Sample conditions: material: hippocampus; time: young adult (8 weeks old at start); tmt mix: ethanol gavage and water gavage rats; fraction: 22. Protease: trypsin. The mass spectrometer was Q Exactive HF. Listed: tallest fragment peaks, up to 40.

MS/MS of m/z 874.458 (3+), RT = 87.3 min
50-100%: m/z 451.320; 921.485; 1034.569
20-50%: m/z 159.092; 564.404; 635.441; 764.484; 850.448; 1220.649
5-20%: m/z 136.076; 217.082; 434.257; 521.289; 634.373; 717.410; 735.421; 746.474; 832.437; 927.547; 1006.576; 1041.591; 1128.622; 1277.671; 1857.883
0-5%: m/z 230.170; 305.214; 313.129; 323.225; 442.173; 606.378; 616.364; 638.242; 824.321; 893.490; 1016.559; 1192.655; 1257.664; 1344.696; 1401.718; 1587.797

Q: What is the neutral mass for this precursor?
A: 2620.352 Da = 3 × (m/z − 1.00728).

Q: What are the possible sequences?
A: [TMTpro]-ESITDAIWGSESNYEAIK[TMTpro] (confident)

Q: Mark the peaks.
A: 136.08 = imm. Y, 159.09 = imm. W, 217.08 = internal-TD, 305.21 = cleaved tag, 434.26 = b1, 451.32 = y1, 521.29 = b2, 564.40 = y2, 606.38 = a3, 616.36 = b3-H2O, 634.37 = b3, 635.44 = y3, 717.41 = b4-H2O, 735.42 = b4, 746.47 = y4-H2O, 764.48 = y4, 832.44 = b5-H2O, 850.45 = b5, 893.49 = a6, 921.49 = b6, 927.55 = y5, 1006.58 = a7, 1016.56 = b7-H2O, 1034.57 = b7, 1041.59 = y6, 1128.62 = y7, 1192.66 = a8, 1220.65 = b8, 1257.66 = y8, 1277.67 = b9, 1344.70 = y9, 1401.72 = y10, 1587.80 = y11, 1857.88 = b14

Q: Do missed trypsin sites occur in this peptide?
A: Missed cleavages: none.